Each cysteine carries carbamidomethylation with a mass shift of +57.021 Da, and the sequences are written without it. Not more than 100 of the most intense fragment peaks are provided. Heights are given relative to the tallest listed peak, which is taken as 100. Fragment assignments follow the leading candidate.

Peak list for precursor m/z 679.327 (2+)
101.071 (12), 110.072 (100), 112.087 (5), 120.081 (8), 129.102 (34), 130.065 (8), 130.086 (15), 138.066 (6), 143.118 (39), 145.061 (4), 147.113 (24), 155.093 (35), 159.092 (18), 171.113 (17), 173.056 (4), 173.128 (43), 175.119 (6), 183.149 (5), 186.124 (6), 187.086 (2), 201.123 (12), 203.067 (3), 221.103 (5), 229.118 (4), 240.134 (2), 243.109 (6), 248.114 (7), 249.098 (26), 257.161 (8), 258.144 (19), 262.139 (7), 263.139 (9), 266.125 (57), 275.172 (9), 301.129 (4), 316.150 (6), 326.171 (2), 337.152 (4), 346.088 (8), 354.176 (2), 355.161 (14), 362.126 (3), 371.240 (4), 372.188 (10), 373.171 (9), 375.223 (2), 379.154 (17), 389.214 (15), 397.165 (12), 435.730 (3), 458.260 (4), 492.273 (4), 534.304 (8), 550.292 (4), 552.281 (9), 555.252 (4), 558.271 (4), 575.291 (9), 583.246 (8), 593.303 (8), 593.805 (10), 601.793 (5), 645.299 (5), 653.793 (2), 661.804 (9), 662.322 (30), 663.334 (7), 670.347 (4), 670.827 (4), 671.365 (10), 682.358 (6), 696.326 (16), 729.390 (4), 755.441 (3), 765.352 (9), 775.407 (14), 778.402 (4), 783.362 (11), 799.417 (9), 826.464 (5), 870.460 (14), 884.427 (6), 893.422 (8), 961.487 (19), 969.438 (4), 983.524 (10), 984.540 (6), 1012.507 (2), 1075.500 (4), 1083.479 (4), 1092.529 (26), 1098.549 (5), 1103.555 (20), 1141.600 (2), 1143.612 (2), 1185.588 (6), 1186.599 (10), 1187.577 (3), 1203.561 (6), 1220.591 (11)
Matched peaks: immonium Q at 101.071, immonium H at 110.072, y1-H2O at 129.102, y1-NH3 at 130.086, y1 at 147.113, immonium W at 159.092, LS-CO internal at 173.128, LS internal at 201.123, NQ internal at 243.109, b2-H2O at 248.114, b2-NH3 at 249.098, y2-H2O at 257.161, y2-NH3 at 258.144, b2 at 266.125, y2 at 275.172, WN internal at 301.129, y3-NH3 at 372.188, b3-H2O at 379.154, y3 at 389.214, b3 at 397.165, a4 at 555.252, y4-NH3 at 558.271, y4 at 575.291, b4 at 583.246, y9-H2O++ at 601.793, y5-NH3 at 645.299, y5 at 662.322, b5 at 696.326, b6-H2O at 765.352, y6 at 775.407, b6 at 783.362, y7 at 961.487, b7 at 969.438, y8-NH3 at 1075.500, b8 at 1083.479, y8 at 1092.529, y9-NH3 at 1203.561, y9 at 1220.591
Peptide: HQMWLSWNQK (very strong, 99%)
Formula: C62H88N18O15S
Monoisotopic mass: 1356.6397 Da
Protein: Perilipin-3 (PLIN3, O60664)
Residues: 298-307
Observed mass: 1356.639 Da

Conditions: The specimen is from Homo sapiens. Conditions of this sample: run type: fraction series; strain: MHCC97H; material: cells; health: hepatocellular carcinoma; method: Q Exactive, data-dependent LC-MS/MS; fraction: fraction 16. The technique used to fragment the peptides was HCD.